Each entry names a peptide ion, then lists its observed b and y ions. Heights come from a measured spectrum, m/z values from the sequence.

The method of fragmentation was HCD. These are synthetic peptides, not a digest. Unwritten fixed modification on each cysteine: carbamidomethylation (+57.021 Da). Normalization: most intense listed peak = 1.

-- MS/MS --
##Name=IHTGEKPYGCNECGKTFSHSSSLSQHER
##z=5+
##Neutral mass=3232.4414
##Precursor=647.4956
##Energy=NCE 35
# m/z  Intensity  assignment
175.119  0.44  y1
251.150  1.00  b2
304.162  0.13  y2
352.198  0.12  b3
428.717  0.12  y7(2+)
441.220  0.30  y3
472.233  0.12  y8(2+)
538.262  0.19  b5
569.279  0.23  y4
627.795  0.20  y11(2+)
656.311  0.68  y5
751.853  0.14  y13(2+)
769.395  0.26  y6
856.427  0.37  y7
856.705  0.13  y22(3+)
899.403  0.11  y23(3+)
924.426  0.11  y16(2+)
943.459  0.40  y8
1030.491  0.49  y9

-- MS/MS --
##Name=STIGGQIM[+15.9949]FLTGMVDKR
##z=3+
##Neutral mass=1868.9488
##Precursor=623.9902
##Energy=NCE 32
# m/z  Intensity  assignment
152.111  0.01  y2(2+)
175.119  0.29  y1
189.087  0.56  b2
302.171  0.02  b3
303.214  0.86  y2
353.189  0.05  y6(2+)
359.193  0.04  b4
403.713  0.07  y7(2+)
418.241  0.12  y3
460.255  0.03  y8(2+)
517.309  0.12  y4
533.789  0.06  y9(2+)
544.273  0.02  b6
607.307  0.17  y10(2+)
648.350  0.08  y5
657.357  0.04  b7
663.849  0.24  y11(2+)
705.371  0.49  y6
727.878  0.04  y12(2+)
756.389  0.21  y13(2+)
784.900  1.00  y14(2+)
804.392  0.03  b8
806.419  0.75  y7
841.442  0.28  y15(2+)
919.503  0.34  y8
951.460  0.02  b9
1066.571  0.35  y9
1213.607  0.16  y10
1326.691  0.04  y11

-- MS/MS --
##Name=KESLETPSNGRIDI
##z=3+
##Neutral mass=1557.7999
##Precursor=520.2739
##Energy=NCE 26
# m/z  Intensity  assignment
132.102  0.06  y1
247.129  0.03  y2
258.145  0.03  b2
294.155  0.02  b5(2+)
344.193  0.03  y6(2+)
344.679  0.05  b6(2+)
345.177  0.03  b3
393.206  0.01  b7(2+)
436.235  1.00  y8(2+)
458.261  0.07  b4
486.759  0.12  y9(2+)
573.336  0.15  y5
587.304  0.33  b5
600.304  0.03  b11(2+)
656.846  0.03  b12(2+)
687.378  0.32  y6
688.351  0.53  b6
714.360  0.15  b13(2+)
774.410  0.27  y7
871.463  0.26  y8

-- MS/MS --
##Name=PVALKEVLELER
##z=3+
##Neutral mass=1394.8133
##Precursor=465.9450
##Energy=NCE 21
# m/z  Intensity  assignment
175.119  0.03  y1
197.128  0.21  b2
255.176  0.01  b5(2+)
268.166  0.05  b3
304.162  0.03  y2
319.697  0.04  b6(2+)
330.190  0.03  y5(2+)
369.231  0.11  b7(2+)
379.724  0.02  y6(2+)
381.250  0.04  b4
417.246  0.09  y3
425.773  0.13  b8(2+)
444.245  0.01  y7(2+)
490.295  0.05  b9(2+)
508.293  0.06  y8(2+)
509.345  0.02  b5
546.288  0.25  y4
546.837  0.01  b10(2+)
564.835  0.08  y9(2+)
600.353  1.00  y10(2+)
638.387  0.02  b6
649.888  0.33  y11(2+)
659.372  0.16  y5
737.456  0.03  b7
758.441  0.06  y6
887.483  0.04  y7

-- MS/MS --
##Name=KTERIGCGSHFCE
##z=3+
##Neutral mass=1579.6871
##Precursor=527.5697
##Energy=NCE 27
# m/z  Intensity  assignment
148.060  0.18  y1
308.091  0.43  y2
455.159  0.11  y3
563.775  0.42  b10(2+)
637.309  0.37  b11(2+)
676.280  0.20  y11(2+)
717.324  0.09  b12(2+)
726.803  1.00  y12(2+)

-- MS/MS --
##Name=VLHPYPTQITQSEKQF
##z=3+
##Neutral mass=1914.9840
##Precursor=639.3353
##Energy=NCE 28
# m/z  Intensity  assignment
166.086  0.82  y1
213.160  0.02  b2
294.145  0.11  y2
350.219  0.31  b3
354.197  0.09  b6(2+)
383.690  0.03  y6(2+)
404.721  0.11  b7(2+)
422.240  0.14  y3
434.214  0.06  y7(2+)
447.271  0.04  b4
468.751  0.07  b8(2+)
525.293  0.09  b9(2+)
551.282  0.16  y4
575.816  0.09  b10(2+)
610.335  1.00  b5
638.314  0.29  y5
639.846  0.63  b11(2+)
653.836  0.06  y11(2+)
683.362  0.03  b12(2+)
766.373  0.13  y6
808.435  0.12  b7
867.421  0.47  y7
875.960  0.21  b15(2+)
936.494  0.36  b8
980.505  0.15  y8
1049.578  0.12  b9
1108.563  0.05  y9
1494.759  0.04  b13

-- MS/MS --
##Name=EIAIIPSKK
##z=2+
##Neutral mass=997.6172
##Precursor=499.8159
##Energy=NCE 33
# m/z  Intensity  assignment
147.113  0.03  y1
230.150  0.01  y4(2+)
243.134  0.14  b2
275.208  0.07  y2
286.692  0.01  y5(2+)
314.171  0.10  b3
343.234  0.01  y6(2+)
362.240  0.06  y3
378.753  0.03  y7(2+)
427.255  0.03  b4
435.295  0.01  y8(2+)
459.293  1.00  y4
540.339  0.01  b5
572.377  0.41  y5
685.461  0.14  y6
756.498  0.43  y7
869.582  0.01  y8

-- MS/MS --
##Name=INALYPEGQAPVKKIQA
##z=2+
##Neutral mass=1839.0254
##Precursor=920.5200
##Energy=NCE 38
# m/z  Intensity  assignment
218.114  0.04  y2
228.134  0.50  b2
299.171  1.00  b3
331.198  0.01  y3
412.255  0.05  b4
459.293  0.06  y4
587.388  0.07  y5
633.364  0.03  y12(2+)
672.372  0.04  b6
783.509  0.11  y7
854.546  0.02  y8
1039.626  0.03  y10
1168.668  0.02  y11
1265.721  0.14  y12
1428.785  0.01  y13

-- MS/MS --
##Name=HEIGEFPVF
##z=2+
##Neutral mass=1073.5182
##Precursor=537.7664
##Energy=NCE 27
# m/z  Intensity  assignment
166.086  0.44  y1
357.166  0.05  b6(2+)
362.207  0.12  y3
405.693  0.08  b7(2+)
566.257  0.15  b5
713.325  1.00  b6
909.446  0.28  b8

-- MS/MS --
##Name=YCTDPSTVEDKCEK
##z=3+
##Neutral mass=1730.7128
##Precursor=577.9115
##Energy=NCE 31
# m/z  Intensity  assignment
147.113  0.08  y1
276.155  0.02  y2
282.644  0.01  y4(2+)
324.101  0.16  b2
340.158  0.01  y5(2+)
436.186  0.05  y3
454.213  0.04  y7(2+)
504.737  0.04  y8(2+)
540.176  0.04  b4
548.253  0.06  y9(2+)
564.281  0.10  y4
596.779  1.00  y10(2+)
654.293  0.11  y11(2+)
679.308  0.10  y5
704.817  0.28  y12(2+)
784.832  0.22  y13(2+)
808.351  0.16  y6
825.308  0.01  b7
907.419  0.10  y7
1008.467  0.10  y8
1095.499  0.06  y9
1192.551  0.12  y10
1307.578  0.01  y11

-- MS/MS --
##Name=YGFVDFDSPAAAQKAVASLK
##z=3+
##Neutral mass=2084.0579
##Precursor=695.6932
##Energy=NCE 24
# m/z  Intensity  assignment
147.113  0.04  y1
221.092  0.14  b2
260.197  0.01  y2
347.229  0.01  y3
368.160  0.38  b3
418.266  0.02  y4
467.229  0.11  b4
577.848  0.10  y12(2+)
582.256  0.08  b5
588.372  0.01  y6
621.364  0.16  y13(2+)
678.878  0.24  y14(2+)
716.466  0.02  y7
752.412  0.29  y15(2+)
809.925  1.00  y16(2+)
859.460  0.54  y17(2+)
915.562  0.02  y9
932.994  0.11  y18(2+)
961.505  0.23  y19(2+)
1154.689  0.02  y12

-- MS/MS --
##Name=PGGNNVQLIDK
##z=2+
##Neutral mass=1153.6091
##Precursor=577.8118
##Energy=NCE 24
# m/z  Intensity  assignment
147.113  0.80  y1
155.081  0.43  b2
212.103  0.22  b3
262.140  1.00  y2
375.224  0.32  y3
488.308  0.28  y4
539.257  0.43  b6
616.366  0.39  y5
667.316  0.25  b7
780.400  0.49  b8
893.484  0.51  b9
1000.542  0.55  y9
1008.511  0.39  b10
1057.564  0.56  y10

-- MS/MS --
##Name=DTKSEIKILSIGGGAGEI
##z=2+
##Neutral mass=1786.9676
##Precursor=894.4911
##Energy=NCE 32
# m/z  Intensity  assignment
132.102  0.25  y1
217.082  0.32  b2
261.145  0.16  y2
318.166  0.28  y3
345.177  0.31  b3
432.209  0.26  b4
446.225  0.15  y5
503.246  0.22  y6
560.267  0.94  y7
561.251  0.68  b5
673.352  0.31  y8
674.336  1.00  b6
722.406  0.14  y15(2+)
735.912  0.19  b15(2+)
760.384  0.39  y9
764.422  0.21  b16(2+)
786.454  0.17  y16(2+)
802.430  0.46  b7
828.944  0.67  b17(2+)
836.978  0.23  y17(2+)
873.468  0.21  y10
915.515  0.75  b8
986.552  0.14  y11
1028.599  0.88  b9
1114.647  0.38  y12
1115.631  0.57  b10
1227.731  0.18  y13
1228.715  0.68  b11
1285.736  0.13  b12
1342.758  0.10  b13
1443.805  0.18  y15